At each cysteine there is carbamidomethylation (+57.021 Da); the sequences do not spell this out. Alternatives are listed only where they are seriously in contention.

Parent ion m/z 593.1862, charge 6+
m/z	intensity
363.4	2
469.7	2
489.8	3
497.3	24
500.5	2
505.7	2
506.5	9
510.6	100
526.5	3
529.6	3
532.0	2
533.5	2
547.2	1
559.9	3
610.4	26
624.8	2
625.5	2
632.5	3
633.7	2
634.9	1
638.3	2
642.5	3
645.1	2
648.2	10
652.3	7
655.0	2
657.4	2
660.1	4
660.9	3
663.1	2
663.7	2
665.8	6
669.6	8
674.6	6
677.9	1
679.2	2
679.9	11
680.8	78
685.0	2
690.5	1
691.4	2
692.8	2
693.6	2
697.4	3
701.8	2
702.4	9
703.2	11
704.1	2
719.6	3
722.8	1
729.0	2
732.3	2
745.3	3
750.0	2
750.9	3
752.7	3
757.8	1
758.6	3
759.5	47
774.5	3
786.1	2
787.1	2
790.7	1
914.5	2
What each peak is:
610.4  y17^3 or b17^3
632.5  y6
648.2  y18^3
697.4  b6
702.4  b13^2
Suggested sequence: DVLKIKETKGFSGIPITENGKLRGKLVGIVTSR
Probability correct: 90%
Other contenders: none in contention
Monoisotopic mass: 3553.0719 Da
Error: +0.5 ppm
Intensity explained: 11%
Bonds covered: 4 of 32
From protein: Inosine-5'-monophosphate dehydrogenase (gua1, O14344)
Protein positions: 136-168
Taxon: Schizosaccharomyces pombe
Measured neutral mass: 3553.074 Da

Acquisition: Sample source (organism): Schizosaccharomyces pombe OY26. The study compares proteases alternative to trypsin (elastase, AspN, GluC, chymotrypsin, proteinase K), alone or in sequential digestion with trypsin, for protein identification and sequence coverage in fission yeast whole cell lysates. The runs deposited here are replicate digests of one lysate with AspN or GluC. Conditions of this sample: strain: oy26; material: whole cell lysate; extract: in-gel digest with AspN. The proteins underwent Asp-N digestion. The peptide ions were fragmented by CID; the mass spectrometer was LTQ Orbitrap Elite. Fragment tolerance: 0.5 m/z.